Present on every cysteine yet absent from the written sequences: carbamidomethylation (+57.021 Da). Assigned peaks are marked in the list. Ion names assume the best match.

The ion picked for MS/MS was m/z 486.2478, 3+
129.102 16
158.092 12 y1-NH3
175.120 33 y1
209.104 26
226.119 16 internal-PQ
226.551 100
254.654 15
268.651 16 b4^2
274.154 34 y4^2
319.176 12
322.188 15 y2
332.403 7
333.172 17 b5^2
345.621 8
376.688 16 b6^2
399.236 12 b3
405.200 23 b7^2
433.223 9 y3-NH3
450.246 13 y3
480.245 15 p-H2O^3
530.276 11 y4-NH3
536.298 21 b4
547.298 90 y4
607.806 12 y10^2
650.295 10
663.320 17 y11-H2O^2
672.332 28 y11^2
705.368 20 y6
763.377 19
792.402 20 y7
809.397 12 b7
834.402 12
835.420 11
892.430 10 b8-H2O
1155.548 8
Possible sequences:
  IERHESGTPQFR: 99%
Elemental formula: C62H97N21O20; Monoisotopic mass: 1455.7219 Da; Matched intensity: 66%; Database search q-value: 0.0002; Residues whose order the peaks leave open: none

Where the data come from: The sample was obtained from Fomitopsis pinicola. The sample was digested using trypsin. Run on Orbitrap Exploris 480.